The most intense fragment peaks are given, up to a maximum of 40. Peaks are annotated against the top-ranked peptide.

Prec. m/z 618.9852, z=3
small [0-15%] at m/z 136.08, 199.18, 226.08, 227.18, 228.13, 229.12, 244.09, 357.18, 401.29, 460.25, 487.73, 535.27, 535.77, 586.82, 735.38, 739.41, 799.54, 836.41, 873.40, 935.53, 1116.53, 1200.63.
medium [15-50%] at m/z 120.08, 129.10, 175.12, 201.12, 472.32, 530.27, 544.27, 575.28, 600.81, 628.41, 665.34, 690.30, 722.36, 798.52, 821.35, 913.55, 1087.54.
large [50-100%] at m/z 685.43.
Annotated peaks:
460.25 y4
575.28 y5 +D
690.30 y6 +D
821.35 y7 +M
1116.53 y10 +PVV
227.18 b2 +IL
739.41 b6
935.53 b8 +PV
229.12 y2-H2O
199.18 a2
120.08 imm. F
Sequence: ILEVHFPVVMDDGRVE
Probability: 90%
Alternative assignments: none
Matched intensity: 20%
Backbone bonds with an ion: 7 of 15
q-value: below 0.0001

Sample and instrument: Sampled organism(s): Fervidobacterium pennivorans DSM 9078. Experimental condition: strain: DSM 9078; genome: CP003260. Peptides were generated by digestion with trypsin. Instrument of acquisition: Orbitrap Exploris 480.